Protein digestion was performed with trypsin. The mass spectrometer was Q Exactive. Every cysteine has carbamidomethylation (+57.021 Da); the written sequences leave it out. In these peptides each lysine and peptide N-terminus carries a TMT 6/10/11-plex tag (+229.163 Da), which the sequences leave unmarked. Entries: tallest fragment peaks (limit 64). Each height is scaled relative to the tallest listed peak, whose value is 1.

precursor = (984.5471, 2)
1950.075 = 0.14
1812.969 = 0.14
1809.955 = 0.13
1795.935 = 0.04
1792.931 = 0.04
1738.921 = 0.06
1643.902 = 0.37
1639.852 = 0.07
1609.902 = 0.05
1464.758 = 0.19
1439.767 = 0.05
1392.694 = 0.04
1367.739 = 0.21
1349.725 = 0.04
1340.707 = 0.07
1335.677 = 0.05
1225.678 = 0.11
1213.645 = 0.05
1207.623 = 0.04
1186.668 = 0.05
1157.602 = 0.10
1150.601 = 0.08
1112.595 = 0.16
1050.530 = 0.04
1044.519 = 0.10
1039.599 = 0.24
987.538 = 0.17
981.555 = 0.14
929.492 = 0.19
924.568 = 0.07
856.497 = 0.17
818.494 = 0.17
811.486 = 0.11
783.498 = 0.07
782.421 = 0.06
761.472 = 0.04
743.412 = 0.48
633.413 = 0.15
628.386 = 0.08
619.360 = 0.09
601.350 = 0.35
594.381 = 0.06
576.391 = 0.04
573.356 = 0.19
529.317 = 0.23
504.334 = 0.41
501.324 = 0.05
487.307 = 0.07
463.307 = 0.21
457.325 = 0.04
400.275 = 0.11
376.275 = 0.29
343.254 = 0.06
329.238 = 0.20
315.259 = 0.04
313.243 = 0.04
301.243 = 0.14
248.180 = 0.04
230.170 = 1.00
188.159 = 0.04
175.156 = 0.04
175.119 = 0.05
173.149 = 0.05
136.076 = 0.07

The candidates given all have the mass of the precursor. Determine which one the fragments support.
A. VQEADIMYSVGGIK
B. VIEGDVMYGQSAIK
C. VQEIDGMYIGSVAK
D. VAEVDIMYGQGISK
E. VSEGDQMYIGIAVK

D fits best. b and y ions that find a matching peak: 3 for A, 7 for B, 5 for C, 23 for D and 3 for E.

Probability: 0.99
Explained peaks: 376.275 y1; 463.307 y2; 576.391 y3; 633.413 y4; 761.472 y5; 818.494 y6; 981.555 y7; 1112.595 y8; 1225.678 y9; 1340.707 y10; 1439.767 y11; 1639.852 y13; 329.238 b1; 400.275 b2; 529.317 b3; 628.386 b4; 743.412 b5; 856.497 b6; 987.538 b7; 1150.601 b8; 1207.623 b9; 1335.677 b10; 1392.694 b11; 301.243 a1; 501.324 a3; 136.076 immonium Y; 230.170 intact tag